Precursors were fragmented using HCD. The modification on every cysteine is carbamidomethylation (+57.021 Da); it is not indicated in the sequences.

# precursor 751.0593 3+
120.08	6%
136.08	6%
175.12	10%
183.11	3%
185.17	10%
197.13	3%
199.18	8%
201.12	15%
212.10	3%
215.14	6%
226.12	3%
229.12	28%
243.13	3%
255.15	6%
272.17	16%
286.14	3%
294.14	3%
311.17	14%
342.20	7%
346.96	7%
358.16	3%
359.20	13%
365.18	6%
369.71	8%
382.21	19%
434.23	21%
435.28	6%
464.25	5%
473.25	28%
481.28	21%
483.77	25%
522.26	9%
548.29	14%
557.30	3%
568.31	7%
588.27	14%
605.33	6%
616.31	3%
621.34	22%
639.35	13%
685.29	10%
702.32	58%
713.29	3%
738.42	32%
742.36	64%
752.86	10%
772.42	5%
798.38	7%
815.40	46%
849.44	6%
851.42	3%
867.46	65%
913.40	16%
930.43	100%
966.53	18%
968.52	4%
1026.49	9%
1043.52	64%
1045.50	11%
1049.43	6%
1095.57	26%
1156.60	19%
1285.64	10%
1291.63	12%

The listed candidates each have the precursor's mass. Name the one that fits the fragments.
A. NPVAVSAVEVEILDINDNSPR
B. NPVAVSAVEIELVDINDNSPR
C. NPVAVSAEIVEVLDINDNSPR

Choice A, NPVAVSAVEVEILDINDNSPR.

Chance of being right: 0.99
Assignments: 175.12 -> y1; 272.17 -> y2; 359.20 -> y3; 473.25 -> y4; 588.27 -> y5; 702.32 -> y6; 815.40 -> y7; 930.43 -> y8; 1043.52 -> y9; 522.26 -> y9^2; 1156.60 -> y10; 1285.64 -> y11; 212.10 -> b2; 311.17 -> b3; 382.21 -> b4; 481.28 -> b5; 568.31 -> b6; 639.35 -> b7; 738.42 -> b8; 867.46 -> b9; 966.53 -> b10; 1095.57 -> b11; 255.15 -> y2-NH3; 685.29 -> y6-NH3; 798.38 -> y7-NH3; 913.40 -> y8-NH3; 1026.49 -> y9-NH3; 294.14 -> b3-NH3; 365.18 -> b4-NH3; 464.25 -> b5-NH3; 621.34 -> b7-H2O; 849.44 -> b9-H2O; 197.13 -> int(PV); 201.12 -> int(VE-CO); 215.14 -> int(EI-CO); 229.12 -> int(VE); 243.13 -> int(EI); 342.20 -> int(VEI); 358.16 -> int(EVE)